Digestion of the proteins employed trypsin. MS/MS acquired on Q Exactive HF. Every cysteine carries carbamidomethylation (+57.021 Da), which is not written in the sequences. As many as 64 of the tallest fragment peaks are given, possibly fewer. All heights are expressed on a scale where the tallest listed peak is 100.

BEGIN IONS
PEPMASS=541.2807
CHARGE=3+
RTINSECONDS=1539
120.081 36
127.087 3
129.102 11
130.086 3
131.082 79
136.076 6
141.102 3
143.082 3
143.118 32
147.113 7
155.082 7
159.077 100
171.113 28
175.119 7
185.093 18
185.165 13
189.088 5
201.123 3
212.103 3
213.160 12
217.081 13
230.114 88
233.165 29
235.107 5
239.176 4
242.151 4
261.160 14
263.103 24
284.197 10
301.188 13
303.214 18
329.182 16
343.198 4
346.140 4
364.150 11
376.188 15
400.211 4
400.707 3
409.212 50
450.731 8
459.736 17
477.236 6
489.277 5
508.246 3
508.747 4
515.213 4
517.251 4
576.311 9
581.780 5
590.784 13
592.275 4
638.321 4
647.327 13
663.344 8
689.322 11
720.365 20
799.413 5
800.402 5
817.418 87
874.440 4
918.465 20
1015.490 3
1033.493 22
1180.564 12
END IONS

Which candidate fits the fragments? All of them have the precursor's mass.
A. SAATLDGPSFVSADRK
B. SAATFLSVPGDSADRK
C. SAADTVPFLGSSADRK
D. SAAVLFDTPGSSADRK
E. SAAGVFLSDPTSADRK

D, SAAVLFDTPGSSADRK.

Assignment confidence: 0.99
Peaks accounted for: 120.081 -> F immonium | 127.087 -> int. PG-CO | 129.102 -> y1-H2O | 130.086 -> y1-NH3 | 131.082 -> a2 | 143.082 -> int. AA | 143.118 -> int. AV-CO | 147.113 -> y1 | 155.082 -> int. PG | 159.077 -> b2 | 171.113 -> int. AV | 185.165 -> int. VL-CO | 189.088 -> int. DT-CO | 212.103 -> b3-H2O | 213.160 -> int. VL | 217.081 -> int. DT | 230.114 -> b3 | 233.165 -> int. LF-CO | 235.107 -> int. FD-CO | 242.151 -> int. AAV | 261.160 -> int. LF | 263.103 -> int. FD | 284.197 -> int. AVL | 301.188 -> a4 | 303.214 -> y2 | 329.182 -> b4 | 346.140 -> int. FDT-H2O | 364.150 -> int. FDT | 376.188 -> int. LFD | 400.211 -> y8-H2O++ | 409.212 -> y8++ | 450.731 -> y9-H2O++ | 459.736 -> y9++ | 477.236 -> int. LFDT | 489.277 -> y4 | 508.246 -> y10-H2O++ | 515.213 -> int. PGSSAD | 517.251 -> y10++ | 576.311 -> y5 | 581.780 -> y11-H2O++ | 590.784 -> y11++ | 638.321 -> y12-H2O++ | 647.327 -> y12++ | 663.344 -> y6 | 720.365 -> y7 | 799.413 -> y8-H2O | 817.418 -> y8 | 918.465 -> y9 | 1015.490 -> y10-H2O | 1033.493 -> y10 | 1180.564 -> y11